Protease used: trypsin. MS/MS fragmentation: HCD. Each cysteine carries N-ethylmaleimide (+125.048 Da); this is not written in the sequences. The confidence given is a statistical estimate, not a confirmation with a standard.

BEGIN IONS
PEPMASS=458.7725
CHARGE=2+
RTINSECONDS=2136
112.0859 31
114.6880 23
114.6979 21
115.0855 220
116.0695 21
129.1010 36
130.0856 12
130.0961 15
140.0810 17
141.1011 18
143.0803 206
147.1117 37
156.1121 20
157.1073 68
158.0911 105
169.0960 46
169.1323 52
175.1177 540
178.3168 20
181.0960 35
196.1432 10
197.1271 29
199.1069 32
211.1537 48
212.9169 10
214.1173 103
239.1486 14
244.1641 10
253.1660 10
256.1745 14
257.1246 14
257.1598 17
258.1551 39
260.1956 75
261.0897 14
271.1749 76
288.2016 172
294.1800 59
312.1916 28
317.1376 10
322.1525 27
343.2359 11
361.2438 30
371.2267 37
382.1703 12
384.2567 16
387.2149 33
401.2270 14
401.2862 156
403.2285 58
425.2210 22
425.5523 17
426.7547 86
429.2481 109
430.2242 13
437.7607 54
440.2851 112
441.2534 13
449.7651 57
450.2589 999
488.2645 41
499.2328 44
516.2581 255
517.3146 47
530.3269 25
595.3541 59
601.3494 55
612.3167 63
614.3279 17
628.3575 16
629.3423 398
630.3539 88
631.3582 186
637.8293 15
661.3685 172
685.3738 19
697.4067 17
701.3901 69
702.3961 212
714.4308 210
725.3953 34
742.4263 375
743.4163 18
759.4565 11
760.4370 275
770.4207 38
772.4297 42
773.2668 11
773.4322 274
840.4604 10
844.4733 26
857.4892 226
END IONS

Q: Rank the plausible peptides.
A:
1) RVMELIR - 99%

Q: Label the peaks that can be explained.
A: 450.2589 is parent-NH3++, 175.1177 is y1, 629.3423 is b5, 742.4263 is b6, 760.4370 is y6, 516.2581 is b4, 714.4308 is a6, 288.2016 is y2, 661.3685 is y5, 401.2862 is y3, 158.0911 is y1-NH3, 271.1749 is y2-NH3, 157.1073 is y1-H2O, 612.3167 is b5-NH3, 449.7651 is parent-H2O++, 601.3494 is a5, 499.2328 is b4-NH3, 488.2645 is a4, 725.3953 is b6-NH3, 387.2149 is b3, 112.0859 is imm(R-NH3), 530.3269 is y4, 743.4163 is y6-NH3, 384.2567 is y3-NH3, 239.1486 is b2-NH3, 261.0897 is int. ME, 256.1745 is b2
Apparently also in the isolation window: AAAANLDLR [z=2] - 143.0803 is b2, 214.1173 is b3, 403.2285 is y3, 630.3539 is y5, 701.3901 is y6, 772.4297 is y7